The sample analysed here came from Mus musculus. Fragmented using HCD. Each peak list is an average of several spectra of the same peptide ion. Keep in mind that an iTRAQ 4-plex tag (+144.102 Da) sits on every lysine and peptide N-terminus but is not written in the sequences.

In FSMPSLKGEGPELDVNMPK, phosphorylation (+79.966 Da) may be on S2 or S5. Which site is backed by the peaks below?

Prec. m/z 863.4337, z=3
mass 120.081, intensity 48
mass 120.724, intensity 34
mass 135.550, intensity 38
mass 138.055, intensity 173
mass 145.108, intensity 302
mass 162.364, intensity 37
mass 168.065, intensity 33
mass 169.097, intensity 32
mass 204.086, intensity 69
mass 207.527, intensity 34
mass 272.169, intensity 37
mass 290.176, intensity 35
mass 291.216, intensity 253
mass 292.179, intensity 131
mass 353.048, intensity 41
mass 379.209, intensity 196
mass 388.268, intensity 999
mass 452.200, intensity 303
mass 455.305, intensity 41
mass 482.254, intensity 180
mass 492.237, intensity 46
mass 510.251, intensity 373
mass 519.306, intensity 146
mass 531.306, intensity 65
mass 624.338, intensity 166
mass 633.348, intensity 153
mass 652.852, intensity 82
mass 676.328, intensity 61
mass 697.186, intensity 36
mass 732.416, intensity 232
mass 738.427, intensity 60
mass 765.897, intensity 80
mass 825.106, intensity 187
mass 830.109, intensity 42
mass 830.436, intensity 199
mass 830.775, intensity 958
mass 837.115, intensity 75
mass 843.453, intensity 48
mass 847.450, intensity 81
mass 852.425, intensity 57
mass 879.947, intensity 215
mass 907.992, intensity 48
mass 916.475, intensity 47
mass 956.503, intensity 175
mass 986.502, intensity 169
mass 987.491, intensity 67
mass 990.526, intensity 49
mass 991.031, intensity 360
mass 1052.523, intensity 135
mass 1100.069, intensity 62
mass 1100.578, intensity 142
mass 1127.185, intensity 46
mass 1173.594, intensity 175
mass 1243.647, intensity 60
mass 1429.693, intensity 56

Modification at S5 explains b2 at 379.209 and b3 at 510.251; modification at S2 does not. The modification sits at S5, so the peptide is FSMPS[Phospho]LKGEGPELDVNMPK.

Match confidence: confident, 99%
Marked peaks: {"imm. F": 120.081, "tag ion": 145.108, "y1": 291.216, "b1": 292.179, "b2": 379.209, "y2": 388.268, "a3": 482.254, "b3-H2O": 492.237, "b3": 510.251, "y3": 519.306, "b7-H3PO4++": 531.306, "b9-H3PO4++": 624.338, "y4": 633.348, "b10-H3PO4++": 652.852, "b5-H3PO4": 676.328, "y5": 732.416, "b12-H3PO4++": 765.897, "y6-NH3": 830.436, "parent-H3PO4+++": 830.775, "y6": 847.450, "b14-H3PO4++": 879.947, "y14++": 907.992, "b16-H3PO4++": 986.502, "y16-H3PO4++": 991.031, "y18-H3PO4++": 1100.069, "b18-H3PO4++": 1100.578, "y10": 1243.647, "y12": 1429.693}